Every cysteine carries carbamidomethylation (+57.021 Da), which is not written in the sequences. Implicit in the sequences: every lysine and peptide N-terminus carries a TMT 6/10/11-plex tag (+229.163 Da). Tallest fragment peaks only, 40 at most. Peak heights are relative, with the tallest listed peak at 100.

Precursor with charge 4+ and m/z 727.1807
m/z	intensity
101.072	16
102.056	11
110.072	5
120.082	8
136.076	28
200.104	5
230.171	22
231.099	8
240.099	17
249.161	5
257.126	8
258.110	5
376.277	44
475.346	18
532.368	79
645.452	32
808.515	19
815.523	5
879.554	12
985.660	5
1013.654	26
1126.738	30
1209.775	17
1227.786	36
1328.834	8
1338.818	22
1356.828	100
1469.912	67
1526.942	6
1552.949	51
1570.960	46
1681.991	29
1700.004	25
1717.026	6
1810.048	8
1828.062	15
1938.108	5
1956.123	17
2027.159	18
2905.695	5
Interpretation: KLNAQLTELTEQQAAYIGVK
Chance of being right: 99%
Close rivals: none
Mass error: +1.5 ppm
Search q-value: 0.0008
Protein match: Adenosylhomocysteinase (ahcY, Q0KF25)
Position in protein: 441-460
Observed mass: 2904.694 Da
Residues whose order the peaks leave open: K1-Q5
Labelled peaks:
m/z 101.07: Imm-Q
m/z 102.06: Imm-E
m/z 136.08: Imm-Y
m/z 200.10: internal AQ
m/z 230.17: tag ion
m/z 231.10: internal TE
m/z 240.10: internal EQ-18
m/z 257.13: internal QQ
m/z 258.11: internal EQ
m/z 376.28: y(1)
m/z 475.35: y(2)
m/z 532.37: y(3)
m/z 645.45: y(4)
m/z 808.52: y(5)
m/z 879.55: y(6)
m/z 985.66: a(5)
m/z 1013.65: b(5)
m/z 1126.74: b(6)
m/z 1209.78: b(7)-18
m/z 1227.79: b(7)
m/z 1328.83: a(8)
m/z 1338.82: b(8)-18
m/z 1356.83: b(8)
m/z 1469.91: b(9)
m/z 1552.95: b(10)-18
m/z 1570.96: b(10)
m/z 1681.99: b(11)-18
m/z 1700.00: b(11)
m/z 1810.05: b(12)-18
m/z 1828.06: b(12)
m/z 1938.11: b(13)-18
m/z 1956.12: b(13)
m/z 2027.16: b(14)
m/z 2905.70: prec

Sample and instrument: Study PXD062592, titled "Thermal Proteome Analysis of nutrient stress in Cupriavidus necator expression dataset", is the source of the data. The sample comes from Cupriavidus necator H16. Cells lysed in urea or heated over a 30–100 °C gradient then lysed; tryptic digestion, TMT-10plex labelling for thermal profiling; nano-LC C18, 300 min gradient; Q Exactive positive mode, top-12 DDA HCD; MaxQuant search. Recorded for this sample: strain: H16; material: cells. Peptides were produced with trypsin as the protease. The instrument in this experiment was Q Exactive. The peak lists were processed by MaxQuant, which moves fragments of known charge to their 1+ m/z.